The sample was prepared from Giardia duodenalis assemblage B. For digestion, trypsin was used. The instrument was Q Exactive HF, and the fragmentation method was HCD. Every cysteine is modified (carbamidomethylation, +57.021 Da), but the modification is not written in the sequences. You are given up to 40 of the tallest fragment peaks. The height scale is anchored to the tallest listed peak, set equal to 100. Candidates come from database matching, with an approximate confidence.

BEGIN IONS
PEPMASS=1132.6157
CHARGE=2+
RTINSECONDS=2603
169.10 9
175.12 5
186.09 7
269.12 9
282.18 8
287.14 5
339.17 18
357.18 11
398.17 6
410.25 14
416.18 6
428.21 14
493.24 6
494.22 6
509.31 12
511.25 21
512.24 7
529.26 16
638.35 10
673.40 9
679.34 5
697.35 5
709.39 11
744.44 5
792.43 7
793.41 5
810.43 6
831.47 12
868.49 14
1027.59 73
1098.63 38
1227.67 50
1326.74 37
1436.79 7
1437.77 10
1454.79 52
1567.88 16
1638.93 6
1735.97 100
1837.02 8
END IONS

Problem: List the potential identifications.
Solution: ELNATPAIQVEAPVSAGQTVLR
Chance of being right: 99%
Other candidates: -

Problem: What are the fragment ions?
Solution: y1 (175.12) | y6 (673.40) | y7 (744.44) | y8 (831.47) | y10 (1027.59) | y11 (1098.63) | y12 (1227.67) | y13 (1326.74) | y14 (1454.79) | y15 (1567.88) | y16 (1638.93) | y17 (1735.97) | y17^2 (868.49) | y18 (1837.02) | b3 (357.18) | b4 (428.21) | b5 (529.26) | b7 (697.35) | b8 (810.43) | y14-H2O (1436.79) | y14-NH3 (1437.77) | b3-H2O (339.17) | b5-H2O (511.25) | b5-NH3 (512.24) | b7-H2O (679.34) | b8-H2O (792.43) | b8-NH3 (793.41) | PA internal (169.10) | NA internal (186.09) | NAT-H2O internal (269.12) | PAI internal (282.18) | NAT internal (287.14) | PAIQV internal (509.31) | PAIQVE internal (638.35)

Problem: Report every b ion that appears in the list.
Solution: b3, b4, b5, b7 and b8.

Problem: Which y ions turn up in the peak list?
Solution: y1, y6, y7, y8, y10, y11, y12, y13, y14, y15, y16, y17 and y18.